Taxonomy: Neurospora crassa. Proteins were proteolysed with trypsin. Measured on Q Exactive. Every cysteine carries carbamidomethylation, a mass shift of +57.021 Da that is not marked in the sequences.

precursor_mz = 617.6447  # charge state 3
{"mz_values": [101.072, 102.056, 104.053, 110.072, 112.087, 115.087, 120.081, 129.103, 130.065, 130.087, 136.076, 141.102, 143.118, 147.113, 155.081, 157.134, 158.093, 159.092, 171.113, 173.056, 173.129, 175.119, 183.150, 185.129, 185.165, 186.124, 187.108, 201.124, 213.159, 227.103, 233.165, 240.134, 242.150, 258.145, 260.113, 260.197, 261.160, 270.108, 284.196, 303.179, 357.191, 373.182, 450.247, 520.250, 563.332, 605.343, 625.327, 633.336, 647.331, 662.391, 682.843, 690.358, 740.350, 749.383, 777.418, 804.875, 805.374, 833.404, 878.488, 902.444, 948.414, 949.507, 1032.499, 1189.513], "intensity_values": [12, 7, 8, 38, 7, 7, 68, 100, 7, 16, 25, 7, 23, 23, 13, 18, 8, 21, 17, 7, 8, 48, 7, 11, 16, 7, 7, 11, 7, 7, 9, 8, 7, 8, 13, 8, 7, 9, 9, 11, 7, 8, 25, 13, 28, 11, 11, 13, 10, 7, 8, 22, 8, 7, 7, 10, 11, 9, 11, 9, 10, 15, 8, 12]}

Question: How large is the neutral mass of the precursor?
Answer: 1849.912 Da; that is (m/z − 1.00728) times 3.

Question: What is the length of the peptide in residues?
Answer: Its length is 17 residues.

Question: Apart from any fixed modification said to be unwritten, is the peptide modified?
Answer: No.

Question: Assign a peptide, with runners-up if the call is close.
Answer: RSEFLGPDGDDVIFAGR (highly likely, 90%)

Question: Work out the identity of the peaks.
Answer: 102.056 imm(E); 112.087 imm(R-NH3); 120.081 imm(F); 158.093 y1-NH3; 175.119 y1; 270.108 int GPD; 303.179 y3; 373.182 b3; 450.247 y4; 520.250 b4; 563.332 y5; 605.343 a5; 633.336 b5; 662.391 y6; 690.358 b6; 777.418 y7; 902.444 b8; 1189.513 b11

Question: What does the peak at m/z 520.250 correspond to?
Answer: m/z 520.250: b4, the first 4 residues (RSEF), charge 1+.

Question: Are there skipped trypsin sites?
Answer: No cut occurred after R1, so the count is 1.

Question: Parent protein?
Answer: Small nucleolar ribonucleoprotein complex subunit (NCU03018, Q7SGZ8), residues 334 to 350.